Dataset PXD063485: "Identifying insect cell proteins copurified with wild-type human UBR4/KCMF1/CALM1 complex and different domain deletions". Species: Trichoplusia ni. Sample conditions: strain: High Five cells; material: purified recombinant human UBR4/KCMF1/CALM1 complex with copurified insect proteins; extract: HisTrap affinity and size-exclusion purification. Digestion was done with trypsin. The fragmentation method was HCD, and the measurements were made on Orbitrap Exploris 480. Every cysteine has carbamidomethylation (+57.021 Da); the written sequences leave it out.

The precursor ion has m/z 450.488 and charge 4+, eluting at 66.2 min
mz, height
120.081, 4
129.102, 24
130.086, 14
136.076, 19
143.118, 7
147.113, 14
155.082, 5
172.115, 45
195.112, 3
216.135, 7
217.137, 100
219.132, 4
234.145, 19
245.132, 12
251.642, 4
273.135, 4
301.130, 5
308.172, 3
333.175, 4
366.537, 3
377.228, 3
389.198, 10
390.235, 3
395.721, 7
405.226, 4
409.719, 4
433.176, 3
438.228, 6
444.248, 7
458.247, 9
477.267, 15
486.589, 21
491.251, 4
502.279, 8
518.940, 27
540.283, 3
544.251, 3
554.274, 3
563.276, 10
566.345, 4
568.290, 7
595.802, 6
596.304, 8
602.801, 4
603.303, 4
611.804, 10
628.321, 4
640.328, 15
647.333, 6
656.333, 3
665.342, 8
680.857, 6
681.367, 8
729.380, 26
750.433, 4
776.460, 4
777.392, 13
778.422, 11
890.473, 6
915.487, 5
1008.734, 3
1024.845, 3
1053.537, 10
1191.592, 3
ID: MIPPGLHYIHYSGVSK
Estimated probability: 99%
PTMs: none
Molecular formula: C84H127N21O21S
Monoisotopic mass: 1797.9236 Da
Bonds covered: 12 of 15
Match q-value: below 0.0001
From protein: Protein AAR2 homolog (LOC113500531, A0A7E5W9J9)
Position in protein: 45-60
Organism: Trichoplusia ni
Labelled peaks:
147.113	y1
234.145	y2
390.235	y4
477.267	y5
640.328	y6
777.392	y7
389.198	y7²⁺
890.473	y8
1053.537	y9
595.802	y10²⁺
680.857	y12²⁺
729.380	y13²⁺
486.589	y13³⁺
518.940	y14³⁺
245.132	b2
129.102	y1-H2O
130.086	y1-NH3
216.135	y2-H2O
217.137	a2
155.082	internal-PG
195.112	internal-PP
273.135	internal-HY-CO
301.130	internal-HY
308.172	internal-GLH
405.226	internal-PGLH
502.279	internal-PPGLH
568.290	internal-PGLHY
665.342	internal-PPGLHY
136.076	Imm-Y
596.304	y10²⁺ iso1